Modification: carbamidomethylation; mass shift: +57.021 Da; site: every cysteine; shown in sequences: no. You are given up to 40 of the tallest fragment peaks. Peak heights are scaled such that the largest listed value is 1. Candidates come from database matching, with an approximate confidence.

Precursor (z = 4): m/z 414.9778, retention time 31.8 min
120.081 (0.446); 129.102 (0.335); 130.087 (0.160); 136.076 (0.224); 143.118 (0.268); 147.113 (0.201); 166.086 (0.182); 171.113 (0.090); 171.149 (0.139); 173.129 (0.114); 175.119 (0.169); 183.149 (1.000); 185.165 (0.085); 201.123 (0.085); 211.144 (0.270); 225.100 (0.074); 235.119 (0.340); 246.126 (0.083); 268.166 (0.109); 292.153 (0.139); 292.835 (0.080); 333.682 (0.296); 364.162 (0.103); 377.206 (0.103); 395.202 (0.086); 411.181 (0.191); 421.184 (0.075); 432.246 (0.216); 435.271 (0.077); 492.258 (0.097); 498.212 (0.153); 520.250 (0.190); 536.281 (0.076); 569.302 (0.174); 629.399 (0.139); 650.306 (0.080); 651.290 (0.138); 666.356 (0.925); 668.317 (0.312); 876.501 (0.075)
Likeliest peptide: CLHSIGLPLPHEGVK
Confidence: 99%
Modifications: only the fixed ones; Elemental formula: C74H121N21O20S; Monoisotopic mass: 1655.8817 Da; Cleavages seen: 8 of 14; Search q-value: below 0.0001; Precursor neutral mass: 1655.882 Da; Residues the ladder does not order: C1-H3, I5-G6, P8-L9, E12-V14
What each peak is: 147.113 [y1] | 432.246 [y4] | 569.302 [y5] | 666.356 [y6] | 333.682 [y6(2+)] | 876.501 [y8] | 292.835 [y8(3+)] | 411.181 [b3] | 498.212 [b4] | 668.317 [b6] | 129.102 [y1-H2O] | 130.087 [y1-NH3] | 650.306 [b6-H2O] | 246.126 [a2] | 268.166 [internal-GLP] | 364.162 [internal-PHE] | 395.202 [internal-HSIG] | 421.184 [internal-PHEG] | 520.250 [internal-PHEGV]

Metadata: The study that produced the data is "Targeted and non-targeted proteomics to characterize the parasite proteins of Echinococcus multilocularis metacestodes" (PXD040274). The sample comes from Echinococcus multilocularis. Experimental condition: material: metacestode vesicle tissue; method: nanoLC C18, Q Exactive, data-dependent label-free. Enzymatic digestion was performed using trypsin. Fragmentation was done with HCD.